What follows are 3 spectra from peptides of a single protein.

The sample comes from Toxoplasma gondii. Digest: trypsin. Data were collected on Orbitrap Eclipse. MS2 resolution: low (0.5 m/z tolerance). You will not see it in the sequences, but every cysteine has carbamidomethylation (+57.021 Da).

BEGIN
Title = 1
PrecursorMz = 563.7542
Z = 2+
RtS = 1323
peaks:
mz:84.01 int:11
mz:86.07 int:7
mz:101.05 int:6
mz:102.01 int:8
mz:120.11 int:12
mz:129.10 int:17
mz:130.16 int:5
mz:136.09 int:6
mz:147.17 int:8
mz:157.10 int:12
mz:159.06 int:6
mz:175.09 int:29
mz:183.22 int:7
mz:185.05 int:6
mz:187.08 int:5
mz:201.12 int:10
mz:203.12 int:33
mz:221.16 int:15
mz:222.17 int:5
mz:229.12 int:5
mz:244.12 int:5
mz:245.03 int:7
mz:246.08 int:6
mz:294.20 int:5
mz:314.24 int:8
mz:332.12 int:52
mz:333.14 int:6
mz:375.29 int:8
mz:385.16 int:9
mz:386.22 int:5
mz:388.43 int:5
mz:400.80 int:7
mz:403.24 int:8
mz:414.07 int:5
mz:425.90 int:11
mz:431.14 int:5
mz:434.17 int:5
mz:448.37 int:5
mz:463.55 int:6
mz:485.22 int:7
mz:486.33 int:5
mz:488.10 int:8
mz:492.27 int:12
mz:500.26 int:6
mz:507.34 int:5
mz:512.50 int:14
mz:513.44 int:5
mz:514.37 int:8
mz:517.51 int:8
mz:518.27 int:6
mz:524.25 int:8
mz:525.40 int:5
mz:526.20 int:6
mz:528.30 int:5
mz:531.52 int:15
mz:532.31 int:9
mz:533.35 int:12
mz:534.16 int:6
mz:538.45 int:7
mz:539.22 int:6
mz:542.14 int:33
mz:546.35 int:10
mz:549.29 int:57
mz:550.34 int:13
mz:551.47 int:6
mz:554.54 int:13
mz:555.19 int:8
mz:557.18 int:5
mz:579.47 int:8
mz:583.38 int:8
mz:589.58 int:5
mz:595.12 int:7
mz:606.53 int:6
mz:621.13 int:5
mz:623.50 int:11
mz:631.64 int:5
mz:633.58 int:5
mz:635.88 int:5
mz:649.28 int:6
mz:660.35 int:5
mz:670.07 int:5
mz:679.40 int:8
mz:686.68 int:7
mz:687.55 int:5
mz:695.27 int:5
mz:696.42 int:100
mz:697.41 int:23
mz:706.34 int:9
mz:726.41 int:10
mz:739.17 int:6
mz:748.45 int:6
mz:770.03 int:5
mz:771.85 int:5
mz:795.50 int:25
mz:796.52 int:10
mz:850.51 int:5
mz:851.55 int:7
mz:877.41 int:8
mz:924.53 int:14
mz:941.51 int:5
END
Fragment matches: 492.27 y(4), 549.29 y(5) +G, 696.42 y(6) +F, 795.50 y(7) +V, 924.53 y(8) +E, 203.12 b(2) +SD, 332.12 b(3) +E, 431.14 b(4) +V, 157.10 y(1)-H2O, 679.40 y(6)-NH3, 185.05 b(2)-H2O, 403.24 a(4), 175.09 a(2) or y(1), 120.11 imm. F, 550.34 y(5) iso1, 697.41 y(6) iso1, 796.52 y(7) iso1
Call: SDEVFGSTER
Estimated confidence: secure, 99%
Could also be: nothing close

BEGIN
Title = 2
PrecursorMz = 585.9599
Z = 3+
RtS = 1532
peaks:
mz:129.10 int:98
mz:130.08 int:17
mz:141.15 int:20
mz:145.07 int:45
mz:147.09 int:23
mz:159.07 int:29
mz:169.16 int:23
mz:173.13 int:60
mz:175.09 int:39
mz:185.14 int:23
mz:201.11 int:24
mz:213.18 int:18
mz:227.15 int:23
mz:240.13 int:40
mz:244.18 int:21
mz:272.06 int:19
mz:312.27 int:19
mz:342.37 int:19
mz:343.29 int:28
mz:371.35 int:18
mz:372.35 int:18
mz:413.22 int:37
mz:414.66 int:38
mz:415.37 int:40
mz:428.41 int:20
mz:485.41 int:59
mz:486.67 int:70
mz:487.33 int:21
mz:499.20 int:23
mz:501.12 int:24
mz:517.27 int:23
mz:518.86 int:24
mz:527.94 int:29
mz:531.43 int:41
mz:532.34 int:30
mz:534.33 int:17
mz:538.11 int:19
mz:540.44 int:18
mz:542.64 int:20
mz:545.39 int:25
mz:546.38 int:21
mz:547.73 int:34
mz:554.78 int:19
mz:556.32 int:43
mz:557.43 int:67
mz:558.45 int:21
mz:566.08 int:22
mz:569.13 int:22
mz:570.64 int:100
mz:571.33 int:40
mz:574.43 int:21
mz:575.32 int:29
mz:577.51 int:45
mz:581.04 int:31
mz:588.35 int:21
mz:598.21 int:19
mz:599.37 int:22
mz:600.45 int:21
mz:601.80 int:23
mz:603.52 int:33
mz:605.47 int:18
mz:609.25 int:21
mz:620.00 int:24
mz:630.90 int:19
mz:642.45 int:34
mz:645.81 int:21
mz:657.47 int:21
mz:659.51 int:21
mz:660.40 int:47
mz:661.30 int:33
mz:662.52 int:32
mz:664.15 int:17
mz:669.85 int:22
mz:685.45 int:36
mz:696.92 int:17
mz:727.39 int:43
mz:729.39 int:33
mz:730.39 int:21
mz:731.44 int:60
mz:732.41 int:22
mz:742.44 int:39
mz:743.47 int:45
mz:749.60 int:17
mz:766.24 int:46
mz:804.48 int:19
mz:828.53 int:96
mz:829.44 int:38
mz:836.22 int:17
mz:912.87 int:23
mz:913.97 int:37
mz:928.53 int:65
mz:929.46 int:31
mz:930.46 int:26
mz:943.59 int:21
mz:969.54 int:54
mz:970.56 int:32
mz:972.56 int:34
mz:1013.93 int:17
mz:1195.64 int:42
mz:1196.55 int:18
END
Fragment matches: 175.09 y(1) +R, 173.13 y(3)²⁺ +VA, 531.43 y(5) +AD, 660.40 y(6) +E, 731.44 y(7) +A, 828.53 y(8) +P, 414.66 y(8)²⁺, 943.59 y(9) +D, 428.41 b(4), 557.43 b(5) +E, 685.45 b(6) +Q, 343.29 b(6)²⁺, 742.44 b(7) +G, 928.53 b(9) +AD, 129.10 a(1), 657.47 a(6), 558.45 b(5) iso1, 732.41 y(7) iso1, 829.44 y(8) iso1, 929.46 b(9) iso1
Call: RLSAEQGADPAEADVAR
Estimated confidence: secure, 99%
Could also be: nothing close

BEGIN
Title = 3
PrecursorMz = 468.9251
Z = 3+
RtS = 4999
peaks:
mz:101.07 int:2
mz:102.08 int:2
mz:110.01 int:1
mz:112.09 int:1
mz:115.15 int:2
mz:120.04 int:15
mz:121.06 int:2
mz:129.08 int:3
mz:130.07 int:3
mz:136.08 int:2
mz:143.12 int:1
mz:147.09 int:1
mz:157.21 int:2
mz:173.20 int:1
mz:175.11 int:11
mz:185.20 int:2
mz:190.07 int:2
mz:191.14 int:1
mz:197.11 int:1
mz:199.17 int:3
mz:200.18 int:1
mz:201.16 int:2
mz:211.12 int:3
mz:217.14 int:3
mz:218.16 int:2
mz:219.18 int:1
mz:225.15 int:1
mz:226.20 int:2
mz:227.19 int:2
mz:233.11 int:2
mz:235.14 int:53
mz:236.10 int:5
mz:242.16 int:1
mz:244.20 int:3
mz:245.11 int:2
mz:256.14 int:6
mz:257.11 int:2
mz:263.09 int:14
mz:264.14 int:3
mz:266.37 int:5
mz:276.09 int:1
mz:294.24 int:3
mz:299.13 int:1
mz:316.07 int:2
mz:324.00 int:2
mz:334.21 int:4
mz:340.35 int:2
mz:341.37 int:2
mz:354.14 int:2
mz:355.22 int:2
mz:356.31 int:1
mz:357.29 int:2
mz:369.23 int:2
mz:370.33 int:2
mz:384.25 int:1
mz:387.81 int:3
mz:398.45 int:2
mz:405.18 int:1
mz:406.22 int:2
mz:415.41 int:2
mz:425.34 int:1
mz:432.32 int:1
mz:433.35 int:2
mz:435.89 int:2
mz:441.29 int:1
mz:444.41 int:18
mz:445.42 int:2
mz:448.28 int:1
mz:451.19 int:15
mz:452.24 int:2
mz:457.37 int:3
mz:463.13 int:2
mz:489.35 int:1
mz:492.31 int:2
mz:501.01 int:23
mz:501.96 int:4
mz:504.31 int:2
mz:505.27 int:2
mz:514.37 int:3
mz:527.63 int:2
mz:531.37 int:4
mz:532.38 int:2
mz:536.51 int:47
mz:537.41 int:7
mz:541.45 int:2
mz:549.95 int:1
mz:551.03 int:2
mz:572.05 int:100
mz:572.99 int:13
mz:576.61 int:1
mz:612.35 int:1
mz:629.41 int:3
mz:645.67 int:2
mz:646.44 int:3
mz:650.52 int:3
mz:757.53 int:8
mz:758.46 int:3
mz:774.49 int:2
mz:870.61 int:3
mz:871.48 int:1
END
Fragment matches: 175.11 y(1) +R, 531.37 y(4) +VTR, 646.44 y(5) +D, 774.49 y(6) +Q, 387.81 y(6)²⁺, 444.41 y(7)²⁺ +I, 501.01 y(8)²⁺ +L, 536.51 y(9)²⁺ +A, 572.05 y(10)²⁺ +A, 263.09 b(2) +DF, 334.21 b(3) +A, 514.37 y(4)-NH3, 629.41 y(5)-NH3, 235.14 a(2), 120.04 imm. F, 532.38 y(4) iso1
Call: DFAALIQDVTRR
Estimated confidence: secure, 99%
Could also be: nothing close

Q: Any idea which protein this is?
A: Uncharacterized protein (TGME49_277710, S8ESZ0).

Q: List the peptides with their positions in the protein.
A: RLSAEQGADPAEADVAR (138-154), DFAALIQDVTRR (229-240), SDEVFGSTER (661-670).

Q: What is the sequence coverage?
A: 6% coverage, from 39 of 703 residues.